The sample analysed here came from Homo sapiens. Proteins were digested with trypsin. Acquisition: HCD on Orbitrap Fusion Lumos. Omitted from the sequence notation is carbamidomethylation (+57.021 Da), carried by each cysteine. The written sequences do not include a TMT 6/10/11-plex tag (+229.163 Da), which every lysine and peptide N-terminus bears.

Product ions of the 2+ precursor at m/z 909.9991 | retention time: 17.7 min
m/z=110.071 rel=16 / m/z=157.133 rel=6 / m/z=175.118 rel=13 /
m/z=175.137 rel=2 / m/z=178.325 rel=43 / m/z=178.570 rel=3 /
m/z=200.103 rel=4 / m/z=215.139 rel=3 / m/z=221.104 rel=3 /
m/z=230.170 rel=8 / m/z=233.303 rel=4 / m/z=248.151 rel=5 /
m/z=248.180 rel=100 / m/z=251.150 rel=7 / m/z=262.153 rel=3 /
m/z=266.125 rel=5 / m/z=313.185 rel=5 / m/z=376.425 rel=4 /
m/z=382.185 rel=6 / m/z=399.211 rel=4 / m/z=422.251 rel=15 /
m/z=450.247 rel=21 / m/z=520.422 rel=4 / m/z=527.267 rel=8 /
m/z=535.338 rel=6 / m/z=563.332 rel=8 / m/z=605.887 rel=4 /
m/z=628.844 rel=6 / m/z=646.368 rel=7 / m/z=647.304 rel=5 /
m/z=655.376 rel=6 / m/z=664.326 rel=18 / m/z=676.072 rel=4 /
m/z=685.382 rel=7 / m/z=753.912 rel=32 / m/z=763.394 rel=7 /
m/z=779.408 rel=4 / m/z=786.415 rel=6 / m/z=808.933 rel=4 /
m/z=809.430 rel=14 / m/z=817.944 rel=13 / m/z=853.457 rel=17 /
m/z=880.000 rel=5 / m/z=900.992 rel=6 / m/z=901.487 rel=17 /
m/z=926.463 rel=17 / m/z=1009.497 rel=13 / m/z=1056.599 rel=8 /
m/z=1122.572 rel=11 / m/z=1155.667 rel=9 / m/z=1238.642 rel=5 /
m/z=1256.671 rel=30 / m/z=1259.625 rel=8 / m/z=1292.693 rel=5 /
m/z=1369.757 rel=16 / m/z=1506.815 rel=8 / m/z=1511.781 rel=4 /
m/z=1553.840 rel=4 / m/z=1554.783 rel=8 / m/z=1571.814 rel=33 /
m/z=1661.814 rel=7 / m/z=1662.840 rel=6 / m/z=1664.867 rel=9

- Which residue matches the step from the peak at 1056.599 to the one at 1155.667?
  Peak-to-peak difference 99.068; matches valine (V), residue mass 99.068.

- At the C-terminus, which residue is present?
  Arginine, written R.

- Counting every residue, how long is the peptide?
  A total of 13 residues.

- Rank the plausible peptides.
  {"LAQHITYVHQHSR": "99%"}

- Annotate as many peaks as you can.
  * 450.247 = AQHI internal
* 664.326 = y5
* 926.463 = y7
* 901.487 = parent-NH3²⁺
* 110.071 = H immonium
* 175.118 = y1
* 1009.497 = y8-H2O
* 1122.572 = y9-H2O
* 1155.667 = b8
* 230.170 = intact tag
* 1056.599 = b7
* 527.267 = y4
* 1259.625 = y10-H2O
* 763.394 = y6
* 382.185 = y3-NH3
* 900.992 = parent-H2O²⁺
* 647.304 = y5-NH3
* 399.211 = y3
* 262.153 = y2

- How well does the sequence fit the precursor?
  By calculation the m/z is 909.9999, which means an error of -0.8 ppm.